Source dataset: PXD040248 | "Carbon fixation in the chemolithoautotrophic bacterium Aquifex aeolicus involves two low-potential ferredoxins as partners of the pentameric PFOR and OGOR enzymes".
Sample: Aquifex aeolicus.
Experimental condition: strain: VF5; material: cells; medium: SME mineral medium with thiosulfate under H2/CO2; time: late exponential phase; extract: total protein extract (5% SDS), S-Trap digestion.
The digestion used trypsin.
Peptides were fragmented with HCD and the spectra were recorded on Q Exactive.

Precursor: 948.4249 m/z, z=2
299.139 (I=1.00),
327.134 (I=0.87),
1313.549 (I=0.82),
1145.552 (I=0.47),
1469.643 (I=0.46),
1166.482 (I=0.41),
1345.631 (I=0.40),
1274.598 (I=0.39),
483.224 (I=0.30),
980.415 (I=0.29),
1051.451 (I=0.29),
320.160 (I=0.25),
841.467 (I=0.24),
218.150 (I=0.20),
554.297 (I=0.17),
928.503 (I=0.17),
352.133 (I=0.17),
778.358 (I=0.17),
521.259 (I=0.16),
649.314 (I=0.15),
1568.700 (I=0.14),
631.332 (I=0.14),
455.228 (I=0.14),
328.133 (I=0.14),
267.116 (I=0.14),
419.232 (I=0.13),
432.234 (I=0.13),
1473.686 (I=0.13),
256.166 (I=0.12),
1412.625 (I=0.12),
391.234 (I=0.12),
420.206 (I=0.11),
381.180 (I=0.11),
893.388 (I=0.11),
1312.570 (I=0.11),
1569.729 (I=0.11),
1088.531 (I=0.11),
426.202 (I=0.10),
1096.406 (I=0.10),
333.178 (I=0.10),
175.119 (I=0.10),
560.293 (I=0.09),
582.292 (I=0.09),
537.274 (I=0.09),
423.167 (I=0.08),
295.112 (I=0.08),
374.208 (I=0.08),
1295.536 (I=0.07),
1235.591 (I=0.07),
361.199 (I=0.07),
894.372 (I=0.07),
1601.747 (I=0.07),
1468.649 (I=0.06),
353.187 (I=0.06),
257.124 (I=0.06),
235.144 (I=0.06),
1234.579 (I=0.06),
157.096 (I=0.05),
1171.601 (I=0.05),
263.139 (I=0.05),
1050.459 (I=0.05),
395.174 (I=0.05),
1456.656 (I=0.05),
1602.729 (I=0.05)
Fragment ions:
m/z 175.119: y1
m/z 361.199: y2
m/z 432.234: y3
m/z 560.293: y4
m/z 631.332: y5
m/z 841.467: y7
m/z 928.503: y8
m/z 1088.531: y9
m/z 1145.552: y10
m/z 1274.598: y11
m/z 1345.631: y12
m/z 1473.686: y13
m/z 1601.747: y15
m/z 295.112: b2
m/z 352.133: b3
m/z 423.167: b4
m/z 1456.656: y13-17
m/z 267.116: a2
m/z 395.174: a4
m/z 257.124: int GAQ
Possible identities:
#1 MYGAQAEGC(cam)SPIAQAWR (90%)
Elemental formula: C81H122N24O25S2 | Share of listed intensity explained: 27% | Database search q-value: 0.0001 | Source protein: Threonine synthase (thrC1, O66864) | Position in protein: 264-280 | Measured neutral mass: 1894.835 Da | Stretches of unproven order: M1-Y2, P11-I12